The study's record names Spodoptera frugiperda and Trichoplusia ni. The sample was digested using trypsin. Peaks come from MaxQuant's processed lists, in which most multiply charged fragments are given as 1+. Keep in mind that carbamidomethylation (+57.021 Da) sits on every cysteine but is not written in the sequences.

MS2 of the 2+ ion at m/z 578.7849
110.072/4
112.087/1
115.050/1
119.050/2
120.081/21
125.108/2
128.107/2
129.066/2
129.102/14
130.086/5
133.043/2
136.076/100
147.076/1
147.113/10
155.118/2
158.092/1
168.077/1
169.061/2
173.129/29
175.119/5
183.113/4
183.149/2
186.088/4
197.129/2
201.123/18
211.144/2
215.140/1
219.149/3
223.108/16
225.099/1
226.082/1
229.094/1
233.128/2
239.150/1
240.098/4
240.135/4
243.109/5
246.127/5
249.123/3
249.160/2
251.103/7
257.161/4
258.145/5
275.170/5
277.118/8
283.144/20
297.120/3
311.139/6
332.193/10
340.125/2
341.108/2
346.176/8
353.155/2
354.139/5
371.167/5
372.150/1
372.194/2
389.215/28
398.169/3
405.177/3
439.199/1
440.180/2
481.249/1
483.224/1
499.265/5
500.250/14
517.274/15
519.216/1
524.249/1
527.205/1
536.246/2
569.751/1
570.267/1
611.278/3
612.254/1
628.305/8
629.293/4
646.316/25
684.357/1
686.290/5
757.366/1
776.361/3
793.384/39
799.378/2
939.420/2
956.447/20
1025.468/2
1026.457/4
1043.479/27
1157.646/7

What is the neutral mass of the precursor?
1155.555 Da, where the mass equals 2 times (m/z − 1.00728).

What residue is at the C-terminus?
That is lysine (K).

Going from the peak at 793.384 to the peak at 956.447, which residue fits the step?
Gap of 163.063 observed, consistent with residue mass 163.063 for tyrosine (Y).

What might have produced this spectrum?
ISYFEQGGQK
Reliability: 0.99
Close rivals: n/a

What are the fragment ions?
115.05 → int(GG)
120.08 → imm F
129.10 → y1-H2O
130.09 → y1-NH3
136.08 → imm Y
147.11 → y1
158.09 → int(QG-CO)
173.13 → a2
183.11 → b2-H2O
186.09 → int(QG)
201.12 → b2
223.11 → int(SY-CO)
243.11 → int(QGG)
249.12 → int(FE-CO)
251.10 → int(SY)
257.16 → y2-H2O
258.15 → y2-NH3
275.17 → y2
277.12 → int(FE)
283.14 → int(YF-CO)
311.14 → int(YF)
332.19 → y3
346.18 → b3-H2O
371.17 → int(QGGQ)
372.15 → int(EQGG)
389.22 → y4
398.17 → int(SYF)
405.18 → int(FEQ)
440.18 → int(YFE)
500.25 → y5-NH3
517.27 → y5
570.27 → precursor-NH3++
628.31 → y6-H2O
629.29 → y6-NH3
646.32 → y6
776.36 → y7-NH3
793.38 → y7
939.42 → y8-NH3
956.45 → y8
1025.47 → y9-H2O
1026.46 → y9-NH3
1043.48 → y9

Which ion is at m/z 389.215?
That's y4 at m/z 389.215, in other words the last 4 residues (GGQK), charge 1+.

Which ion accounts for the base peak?
The annotation at m/z 136.076 is imm Y, which stands for the immonium ion of tyrosine.

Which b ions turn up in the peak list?
b2.